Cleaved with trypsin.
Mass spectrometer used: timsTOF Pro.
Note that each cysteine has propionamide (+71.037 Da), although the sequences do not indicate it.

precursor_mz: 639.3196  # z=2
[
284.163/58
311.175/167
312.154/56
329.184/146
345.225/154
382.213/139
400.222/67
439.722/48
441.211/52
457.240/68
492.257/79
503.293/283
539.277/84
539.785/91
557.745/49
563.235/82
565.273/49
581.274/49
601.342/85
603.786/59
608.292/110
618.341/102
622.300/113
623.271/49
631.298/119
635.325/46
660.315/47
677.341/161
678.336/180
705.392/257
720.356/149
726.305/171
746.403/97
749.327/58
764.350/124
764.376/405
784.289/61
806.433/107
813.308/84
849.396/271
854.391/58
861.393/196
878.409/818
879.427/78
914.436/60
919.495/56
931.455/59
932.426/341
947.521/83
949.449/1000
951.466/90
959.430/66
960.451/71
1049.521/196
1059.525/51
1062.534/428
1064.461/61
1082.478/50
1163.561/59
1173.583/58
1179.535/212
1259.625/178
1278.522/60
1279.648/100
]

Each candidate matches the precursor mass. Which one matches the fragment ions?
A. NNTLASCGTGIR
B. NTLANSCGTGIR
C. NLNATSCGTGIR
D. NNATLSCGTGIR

Select B (NTLANSCGTGIR).

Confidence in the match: 0.99
Assigned peaks: b3-H2O = 311.175, b3-NH3 = 312.154, b3 = 329.184, y3 = 345.225, b4-H2O = 382.213, b4 = 400.222, y5 = 503.293, y6-NH3 = 660.315, y6 = 677.341, y7 = 764.376, y8-NH3 = 861.393, y8 = 878.409, y9-H2O = 931.455, y9-NH3 = 932.426, y9 = 949.449, y10 = 1062.534, y11 = 1163.561